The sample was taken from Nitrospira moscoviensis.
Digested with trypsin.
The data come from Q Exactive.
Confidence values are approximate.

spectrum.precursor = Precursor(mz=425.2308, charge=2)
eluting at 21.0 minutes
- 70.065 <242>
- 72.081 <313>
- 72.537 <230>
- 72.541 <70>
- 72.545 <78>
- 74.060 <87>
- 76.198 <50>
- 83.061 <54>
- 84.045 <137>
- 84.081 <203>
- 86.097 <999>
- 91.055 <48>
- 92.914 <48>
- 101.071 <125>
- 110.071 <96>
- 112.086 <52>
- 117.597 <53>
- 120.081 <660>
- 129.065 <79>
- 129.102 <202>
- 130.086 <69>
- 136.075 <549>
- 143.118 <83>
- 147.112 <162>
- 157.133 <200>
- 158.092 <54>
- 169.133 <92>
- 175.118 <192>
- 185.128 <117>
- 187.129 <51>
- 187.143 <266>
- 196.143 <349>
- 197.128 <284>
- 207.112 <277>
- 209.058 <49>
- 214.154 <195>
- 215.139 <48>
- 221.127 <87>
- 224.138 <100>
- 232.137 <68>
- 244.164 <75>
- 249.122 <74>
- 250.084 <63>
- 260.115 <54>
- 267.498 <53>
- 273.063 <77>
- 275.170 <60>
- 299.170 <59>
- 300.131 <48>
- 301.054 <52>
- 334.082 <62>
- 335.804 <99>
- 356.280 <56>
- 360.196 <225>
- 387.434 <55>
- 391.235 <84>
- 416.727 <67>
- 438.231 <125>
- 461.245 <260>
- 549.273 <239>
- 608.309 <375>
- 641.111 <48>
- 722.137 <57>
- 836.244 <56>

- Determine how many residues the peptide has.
  The peptide has 8 residues.

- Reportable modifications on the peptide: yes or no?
  No modifications to list.

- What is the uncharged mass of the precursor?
  The calculation (m/z − 1.00728) × 2 returns 848.447 Da.

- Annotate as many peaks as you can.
  y1	175.118
y2	232.137
y4	360.196
y5	461.245
y6	608.309
y1-NH3	158.092
b2-H2O	224.138
a1	101.071
a2	214.154
Imm-T	74.060
Imm-Q-NH3	84.045
Imm-L/I	86.097
Imm-R-NH3	112.086
Imm-F	120.081

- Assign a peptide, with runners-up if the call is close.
  QIFTGAGR
Estimated probability: 99%

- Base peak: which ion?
  The peak at m/z 86.097 is the ion Imm-L/I, which here means the immonium ion of leucine or isoleucine.

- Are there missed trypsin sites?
  There are none.